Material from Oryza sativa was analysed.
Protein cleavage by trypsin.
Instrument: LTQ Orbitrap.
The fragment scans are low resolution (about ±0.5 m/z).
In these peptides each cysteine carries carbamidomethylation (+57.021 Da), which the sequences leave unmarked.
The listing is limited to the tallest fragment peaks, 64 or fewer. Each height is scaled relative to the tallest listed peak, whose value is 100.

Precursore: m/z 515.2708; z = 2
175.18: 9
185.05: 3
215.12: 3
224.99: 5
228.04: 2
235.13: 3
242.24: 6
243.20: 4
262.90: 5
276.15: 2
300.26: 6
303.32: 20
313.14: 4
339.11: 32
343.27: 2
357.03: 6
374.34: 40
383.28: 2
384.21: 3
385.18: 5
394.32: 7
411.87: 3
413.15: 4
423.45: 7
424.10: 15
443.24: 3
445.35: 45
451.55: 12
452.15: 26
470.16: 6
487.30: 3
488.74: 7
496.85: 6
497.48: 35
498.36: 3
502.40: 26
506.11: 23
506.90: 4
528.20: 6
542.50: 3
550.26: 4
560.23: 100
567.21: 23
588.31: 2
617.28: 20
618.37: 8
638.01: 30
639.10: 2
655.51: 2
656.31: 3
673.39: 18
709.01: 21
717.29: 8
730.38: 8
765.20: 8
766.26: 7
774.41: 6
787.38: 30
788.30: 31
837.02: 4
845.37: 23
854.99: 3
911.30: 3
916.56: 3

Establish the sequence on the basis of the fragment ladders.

The precursor has m/z 515.2708 and charge 2+, which gives a neutral mass of 1028.527 Da.

y series (read from the C-terminus; start 19.018, water plus a proton):
y1 175.18: +156.16 = R
y2 303.32: +128.14 = K/Q
y3 374.34: +71.02 = A
y4 445.35: +71.01 = A
y5 560.23: +114.88 = D
y6 673.39: +113.16 = L/I
y7 787.38: +113.99 = N
The last y ion falls 242.15 short of MH+, which corresponds to possibly E + L/I, or K/Q + N (order not shown)

From these steps alone: [gap 242.15]NLDAA(K/Q)R. L = Leu or Ile.

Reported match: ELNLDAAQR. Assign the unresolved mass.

The gap of 242.15 is EL, calculated 242.127.
Total: 1028.525 Da calculated, 1028.527 Da from the precursor.

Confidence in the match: very high
Annotation:
| m/z | ion |
|---|---|
| 175.18 | y1 |
| 215.12 | a2 |
| 303.32 | y2 |
| 339.11 | b3-H2O |
| 374.34 | y3 |
| 445.35 | y4 |
| 452.15 | b4-H2O |
| 506.11 | precursor-H2O(2+) |
| 560.23 | y5 |
| 567.21 | b5-H2O |
| 655.51 | y6-H2O |
| 673.39 | y6 |
| 787.38 | y7 |